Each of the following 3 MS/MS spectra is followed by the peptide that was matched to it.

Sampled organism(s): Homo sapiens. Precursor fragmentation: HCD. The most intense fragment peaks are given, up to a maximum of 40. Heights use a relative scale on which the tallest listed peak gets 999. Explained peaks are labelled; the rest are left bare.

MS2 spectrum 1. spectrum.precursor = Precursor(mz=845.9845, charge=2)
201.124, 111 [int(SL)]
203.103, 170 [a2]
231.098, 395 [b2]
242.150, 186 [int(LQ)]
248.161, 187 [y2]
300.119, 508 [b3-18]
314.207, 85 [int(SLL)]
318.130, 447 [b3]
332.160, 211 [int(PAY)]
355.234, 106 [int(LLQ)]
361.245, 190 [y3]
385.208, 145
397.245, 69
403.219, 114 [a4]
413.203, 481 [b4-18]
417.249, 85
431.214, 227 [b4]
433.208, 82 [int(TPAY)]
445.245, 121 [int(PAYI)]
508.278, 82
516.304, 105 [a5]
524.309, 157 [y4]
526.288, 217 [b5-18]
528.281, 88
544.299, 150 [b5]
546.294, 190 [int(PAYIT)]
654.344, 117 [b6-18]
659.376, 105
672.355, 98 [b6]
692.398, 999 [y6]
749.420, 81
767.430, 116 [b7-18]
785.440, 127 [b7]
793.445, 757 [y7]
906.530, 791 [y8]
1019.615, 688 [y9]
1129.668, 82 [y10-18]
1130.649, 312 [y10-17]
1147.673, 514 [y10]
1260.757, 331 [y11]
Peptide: TESLLQLLTPAYITK - secure, 99%
From protein: Sentrin-specific protease 8 (SENP8, Q96LD8) | Position in protein: 183-197

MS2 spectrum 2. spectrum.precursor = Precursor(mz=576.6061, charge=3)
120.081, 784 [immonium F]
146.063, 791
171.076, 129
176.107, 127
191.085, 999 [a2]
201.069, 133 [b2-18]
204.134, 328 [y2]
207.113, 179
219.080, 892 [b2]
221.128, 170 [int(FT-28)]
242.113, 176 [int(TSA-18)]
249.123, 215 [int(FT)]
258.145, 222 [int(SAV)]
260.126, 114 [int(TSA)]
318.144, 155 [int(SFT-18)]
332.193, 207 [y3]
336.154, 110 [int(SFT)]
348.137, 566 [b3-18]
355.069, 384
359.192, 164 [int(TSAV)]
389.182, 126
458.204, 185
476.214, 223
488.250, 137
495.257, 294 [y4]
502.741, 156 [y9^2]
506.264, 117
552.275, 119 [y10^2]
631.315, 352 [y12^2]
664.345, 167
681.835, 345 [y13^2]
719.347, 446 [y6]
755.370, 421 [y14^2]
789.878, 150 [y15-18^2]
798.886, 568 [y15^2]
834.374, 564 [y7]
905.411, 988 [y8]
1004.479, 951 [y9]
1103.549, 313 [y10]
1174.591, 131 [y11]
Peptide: MSFTSAVVADSHYQGK - secure, 99%
From protein: Zinc finger matrin-type protein 4 (ZMAT4, Q9H898) | Position in protein: 82-97

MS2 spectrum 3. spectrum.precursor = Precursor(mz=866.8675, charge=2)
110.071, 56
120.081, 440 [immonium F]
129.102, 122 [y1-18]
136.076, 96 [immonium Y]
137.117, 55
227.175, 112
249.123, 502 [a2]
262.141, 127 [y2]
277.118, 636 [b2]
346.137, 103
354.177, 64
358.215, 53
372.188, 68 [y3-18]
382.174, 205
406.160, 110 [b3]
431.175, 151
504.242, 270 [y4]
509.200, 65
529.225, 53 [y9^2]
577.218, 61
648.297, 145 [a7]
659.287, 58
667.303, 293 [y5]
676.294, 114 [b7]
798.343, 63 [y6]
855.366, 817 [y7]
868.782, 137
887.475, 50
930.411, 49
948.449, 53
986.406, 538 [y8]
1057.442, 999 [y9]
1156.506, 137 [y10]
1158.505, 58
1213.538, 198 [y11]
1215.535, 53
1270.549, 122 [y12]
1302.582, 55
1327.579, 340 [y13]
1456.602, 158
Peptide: FEEGGGVAMGMYNQDK - secure, 99%
From protein: Isocitrate dehydrogenase [NADP] cytoplasmic (IDH1, O75874) | Position in protein: 172-187